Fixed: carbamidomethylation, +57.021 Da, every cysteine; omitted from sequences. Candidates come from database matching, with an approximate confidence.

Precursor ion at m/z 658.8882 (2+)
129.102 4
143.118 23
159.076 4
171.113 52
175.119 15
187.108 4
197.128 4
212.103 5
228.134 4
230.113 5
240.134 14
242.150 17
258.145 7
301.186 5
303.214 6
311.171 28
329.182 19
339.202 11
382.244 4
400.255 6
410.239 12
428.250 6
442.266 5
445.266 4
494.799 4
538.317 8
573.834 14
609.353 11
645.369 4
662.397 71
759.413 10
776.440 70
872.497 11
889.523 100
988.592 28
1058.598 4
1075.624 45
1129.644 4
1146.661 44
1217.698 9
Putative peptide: VAASVLNPYVKR
Confidence in the match: 0.99
Not ruled out: none found
Precursor mass error: +0.5 ppm
Bonds covered: 9 of 11
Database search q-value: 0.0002
Protein: ATP synthase peripheral stalk subunit OSCP, mitochondrial (ATP5PO, P48047)
Position in protein: 74-85
Residues the ladder does not order: P8-V10
Assignments:
143.12 a2
159.08 AS internal
171.11 b2
175.12 y1
187.11 SV internal
212.10 NP internal
228.13 LN internal
230.11 AAS internal
240.13 ASV-18 internal
242.15 b3
258.15 ASV internal
301.19 a4
303.21 y2
311.17 b4-18
329.18 b4
400.26 a5
410.24 b5-18
428.25 b5
445.27 y7^2+
494.80 y8^2+
538.32 y9^2+
573.83 y10^2+
609.35 y11^2+
645.37 y5-17
662.40 y5
759.41 y6-17
776.44 y6
872.50 y7-17
889.52 y7
988.59 y8
1058.60 y9-17
1075.62 y9
1129.64 y10-17
1146.66 y10
1217.70 y11

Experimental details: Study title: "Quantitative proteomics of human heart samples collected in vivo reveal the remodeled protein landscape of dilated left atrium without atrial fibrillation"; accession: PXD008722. The sample originates from Homo sapiens. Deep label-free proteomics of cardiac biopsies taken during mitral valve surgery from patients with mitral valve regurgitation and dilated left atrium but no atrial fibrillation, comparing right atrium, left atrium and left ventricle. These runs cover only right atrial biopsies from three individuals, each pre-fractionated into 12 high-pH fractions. Sample conditions: material: right atrium biopsy; clinical group: mitral valve regurgitation; fraction: 7. Digest: trypsin. Instrument used: Q Exactive. Fragmentation used: HCD.